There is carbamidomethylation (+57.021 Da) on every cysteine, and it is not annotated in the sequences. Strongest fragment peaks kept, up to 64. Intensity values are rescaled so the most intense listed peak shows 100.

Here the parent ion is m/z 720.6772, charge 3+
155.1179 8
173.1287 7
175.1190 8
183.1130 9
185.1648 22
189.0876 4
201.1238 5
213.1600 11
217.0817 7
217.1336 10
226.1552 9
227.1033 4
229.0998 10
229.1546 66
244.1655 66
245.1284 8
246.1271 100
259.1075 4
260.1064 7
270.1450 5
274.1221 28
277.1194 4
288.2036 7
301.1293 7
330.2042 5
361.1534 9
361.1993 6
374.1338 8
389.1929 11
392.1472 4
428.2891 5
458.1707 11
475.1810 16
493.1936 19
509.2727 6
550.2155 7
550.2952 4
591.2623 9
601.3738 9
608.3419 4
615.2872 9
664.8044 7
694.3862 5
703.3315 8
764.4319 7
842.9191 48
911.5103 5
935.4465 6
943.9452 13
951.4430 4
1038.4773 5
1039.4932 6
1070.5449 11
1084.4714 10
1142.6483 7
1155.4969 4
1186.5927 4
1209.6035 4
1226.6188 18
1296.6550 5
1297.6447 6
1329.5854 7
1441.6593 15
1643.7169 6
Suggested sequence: CLSDPGPHPEPGEGEPFIPK
Probability: 0.90
Mods: only the fixed ones
Formula: C96H142N24O31S
Calculated mass: 2158.9994 Da
Precursor error: +4.8 ppm
Matched intensity: 43%
Bonds covered: 7 of 19
Source protein: Sodium/hydrogen exchanger 1 (Slc9a1, Q61165)
Protein positions: 799-818
Species: Mus musculus
Observed mass: 2159.010 Da
Marked peaks:
155.1179 8 ?
173.1287 7 ?
175.1190 8 ?
183.1130 9 ?
185.1648 22 ?
189.0876 4 ?
201.1238 5 ?
213.1600 11 ?
217.0817 7 ?
217.1336 10 ?
226.1552 9 y2-H2O
227.1033 4 ?
229.0998 10 ?
229.1546 66 ?
244.1655 66 y2
245.1284 8 ?
246.1271 100 a2
259.1075 4 ?
260.1064 7 ?
270.1450 5 ?
274.1221 28 b2
277.1194 4 ?
288.2036 7 ?
301.1293 7 ?
330.2042 5 ?
361.1534 9 b3
361.1993 6 ?
374.1338 8 ?
389.1929 11 int PGPH
392.1472 4 ?
428.2891 5 ?
458.1707 11 b4-H2O
475.1810 16 ?
493.1936 19 ?
509.2727 6 ?
550.2155 7 ?
550.2952 4 ?
591.2623 9 ?
601.3738 9 y5
608.3419 4 ?
615.2872 9 int PGPHPE
664.8044 7 ?
694.3862 5 ?
703.3315 8 ?
764.4319 7 ?
842.9191 48 y16^2
911.5103 5 ?
935.4465 6 y18-NH3^2
943.9452 13 y18^2
951.4430 4 ?
1038.4773 5 ?
1039.4932 6 ?
1070.5449 11 y10
1084.4714 10 ?
1142.6483 7 ?
1155.4969 4 ?
1186.5927 4 ?
1209.6035 4 ?
1226.6188 18 ?
1296.6550 5 y12
1297.6447 6 ?
1329.5854 7 ?
1441.6593 15 ?
1643.7169 6 ?
Further peaks fit a co-eluting peptide: VIGNGSFGVVYQAK (2+), giving 213.16 -> b2 | 509.27 -> y4 | 608.34 -> y5 | 764.43 -> y7 | 1226.62 -> y12

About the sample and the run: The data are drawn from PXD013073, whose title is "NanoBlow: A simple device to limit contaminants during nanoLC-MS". The biological source of the sample is Mus musculus. Sample details: material: brain tryptic digest; dose: 100 ng peptide injected. The proteins underwent trypsin digestion. Acquired on Q Exactive with HCD.